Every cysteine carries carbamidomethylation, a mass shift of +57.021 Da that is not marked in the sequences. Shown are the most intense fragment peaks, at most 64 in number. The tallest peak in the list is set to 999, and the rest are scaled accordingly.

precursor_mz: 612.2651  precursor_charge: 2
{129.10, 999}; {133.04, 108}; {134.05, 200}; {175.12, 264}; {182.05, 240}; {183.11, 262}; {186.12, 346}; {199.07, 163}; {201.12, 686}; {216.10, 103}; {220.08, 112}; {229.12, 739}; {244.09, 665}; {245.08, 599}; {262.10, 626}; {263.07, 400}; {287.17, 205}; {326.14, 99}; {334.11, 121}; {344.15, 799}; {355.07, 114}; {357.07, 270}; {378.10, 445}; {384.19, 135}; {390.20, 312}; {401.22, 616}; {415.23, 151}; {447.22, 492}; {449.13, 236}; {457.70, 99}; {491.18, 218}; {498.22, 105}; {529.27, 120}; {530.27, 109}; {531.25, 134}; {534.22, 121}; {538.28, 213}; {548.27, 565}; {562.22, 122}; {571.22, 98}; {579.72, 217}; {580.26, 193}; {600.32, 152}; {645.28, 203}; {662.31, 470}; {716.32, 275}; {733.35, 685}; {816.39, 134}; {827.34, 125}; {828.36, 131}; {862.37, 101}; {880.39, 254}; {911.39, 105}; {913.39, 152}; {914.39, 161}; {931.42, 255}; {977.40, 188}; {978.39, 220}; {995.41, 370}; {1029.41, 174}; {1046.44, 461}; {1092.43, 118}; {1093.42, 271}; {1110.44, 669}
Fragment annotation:
m/z 134.05: y1 +D
m/z 262.10: y2 +Q
m/z 390.20: y3 +K
m/z 447.22: y4 +G
m/z 548.27: y5 +T
m/z 662.31: y6 +N
m/z 733.35: y7 +A
m/z 880.39: y8 +M(ox)
m/z 995.41: y9 +D
m/z 1110.44: y10 +D
m/z 229.12: b2 +ID
m/z 344.15: b3 +D
m/z 491.18: b4 +M(ox)
m/z 562.22: b5 +A
m/z 244.09: y2-H2O
m/z 245.08: y2-NH3
m/z 645.28: y6-NH3
m/z 716.32: y7-NH3
m/z 816.39: y8-CH4SO
m/z 862.37: y8-H2O
m/z 931.42: y9-CH4SO
m/z 977.40: y9-H2O
m/z 978.39: y9-NH3
m/z 1046.44: y10-CH4SO
m/z 1092.43: y10-H2O
m/z 1093.42: y10-NH3
m/z 498.22: b5-CH4SO
m/z 201.12: a2
m/z 534.22: a5
m/z 186.12: int(GK)
m/z 216.10: int(NT)
m/z 263.07: int(DM(ox))
m/z 287.17: int(TGK)
m/z 334.11: int(DM(ox)A)
m/z 378.10: int(DDM(ox))
m/z 401.22: int(NTGK)
m/z 415.23: int(TGKQ)
m/z 449.13: int(DDM(ox)A)
Putative IDs:
1) IDDM(ox)ANTGKQD (high)
PTMs: oxidation on M4; Bonds covered: 10 of 10; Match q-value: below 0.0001; Taxon: Bombyx mori; Neutral mass: 1222.516 Da; Order not shown by the fragments: none

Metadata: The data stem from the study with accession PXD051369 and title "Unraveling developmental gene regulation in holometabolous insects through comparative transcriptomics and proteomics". Origin (species): Bombyx mori. The sample: material: whole animal; time: pupa, day 3 post-pupation; stage: pupa. Protease: trypsin. These are HCD spectra acquired on Orbitrap Exploris 480.